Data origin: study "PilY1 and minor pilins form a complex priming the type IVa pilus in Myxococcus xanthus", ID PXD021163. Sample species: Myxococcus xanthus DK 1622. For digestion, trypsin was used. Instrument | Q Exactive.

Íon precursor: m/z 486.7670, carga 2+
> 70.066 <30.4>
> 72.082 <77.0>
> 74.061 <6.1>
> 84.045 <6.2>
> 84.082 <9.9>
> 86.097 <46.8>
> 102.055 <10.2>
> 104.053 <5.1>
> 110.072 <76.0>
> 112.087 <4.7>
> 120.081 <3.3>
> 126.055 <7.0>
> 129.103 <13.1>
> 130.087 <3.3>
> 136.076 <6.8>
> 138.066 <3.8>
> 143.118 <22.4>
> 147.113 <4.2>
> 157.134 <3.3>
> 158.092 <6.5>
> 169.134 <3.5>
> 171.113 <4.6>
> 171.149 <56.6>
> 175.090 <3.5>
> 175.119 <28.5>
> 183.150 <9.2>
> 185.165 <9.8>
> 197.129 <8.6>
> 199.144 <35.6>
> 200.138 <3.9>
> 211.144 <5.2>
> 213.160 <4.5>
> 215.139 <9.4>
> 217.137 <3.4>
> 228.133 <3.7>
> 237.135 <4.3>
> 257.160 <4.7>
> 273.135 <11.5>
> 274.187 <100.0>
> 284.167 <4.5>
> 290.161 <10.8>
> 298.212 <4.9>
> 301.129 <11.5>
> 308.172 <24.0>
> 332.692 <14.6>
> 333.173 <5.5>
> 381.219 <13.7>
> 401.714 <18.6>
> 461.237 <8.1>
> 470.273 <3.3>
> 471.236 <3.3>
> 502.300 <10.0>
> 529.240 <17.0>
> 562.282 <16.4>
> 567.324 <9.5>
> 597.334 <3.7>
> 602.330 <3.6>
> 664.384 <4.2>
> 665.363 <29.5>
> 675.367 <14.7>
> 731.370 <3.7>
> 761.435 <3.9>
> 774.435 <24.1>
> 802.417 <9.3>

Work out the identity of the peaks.
ion	m/z
imm V	72.082
imm L/I	86.097
imm H	110.072
imm R-NH3	112.087
imm Y	136.076
a(2)	143.118
y(1)-NH3	158.092
b(2)	171.113
y(1)	175.119
internal VH	237.135
y(2)-NH3	257.160
internal HY-CO	273.135
y(2)	274.187
b(3)-H2O	290.161
internal HY	301.129
b(3)	308.172
y(6)^2	401.714
b(4)	471.236
y(4)	502.300
internal HYLD	529.240
y(5)	665.363
y(6)	802.417

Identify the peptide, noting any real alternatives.
AVHYLDVR
Certainty: near certain
Likely co-fragmented peptide: VVVLTGAGEK/2 at m/z 486.79, with y(1) 147.113, b(2) 199.144, b(3) 298.212, y(5) 461.237, y(6) 562.282, y(7) 675.367, y(8) 774.435